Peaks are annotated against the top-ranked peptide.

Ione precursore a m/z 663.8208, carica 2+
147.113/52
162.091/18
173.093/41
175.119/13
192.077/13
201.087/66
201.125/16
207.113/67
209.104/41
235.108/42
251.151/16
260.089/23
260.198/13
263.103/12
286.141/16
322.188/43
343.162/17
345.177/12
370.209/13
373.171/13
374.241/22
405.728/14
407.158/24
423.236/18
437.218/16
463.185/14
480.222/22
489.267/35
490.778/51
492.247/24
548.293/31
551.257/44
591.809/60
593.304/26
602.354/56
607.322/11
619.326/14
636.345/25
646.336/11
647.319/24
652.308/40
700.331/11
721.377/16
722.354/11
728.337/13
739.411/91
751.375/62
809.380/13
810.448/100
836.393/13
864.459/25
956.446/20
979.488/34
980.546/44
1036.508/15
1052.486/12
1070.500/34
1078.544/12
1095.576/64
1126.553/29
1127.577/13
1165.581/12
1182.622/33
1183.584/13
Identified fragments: 173.09 = a(2); 175.12 = y(1); 201.09 = b(2); 423.24 = y(3); 463.19 = b(4); 652.31 = y(5); 751.38 = y(6); 864.46 = y(7); 979.49 = y(8); 1126.55 = y(9)
Leading candidate: AEFDIVNDFTR
Confidence: almost certain, 99%
Other candidates: nothing close
Chemical formula: C59H87N15O20
Share of listed intensity explained: 19%
Bonds covered: 7 of 10
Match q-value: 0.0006
Observed mass: 1325.627 Da

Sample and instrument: Experimental condition: organism: Plasmodium falciparum; strain: NF54; extract: streptavidin pull-down of biotinylated proteins; method: nanoLC-MS/MS Orbitrap Exploris 480 DDA positive mode. Digestion: trypsin. Fragmented by HCD.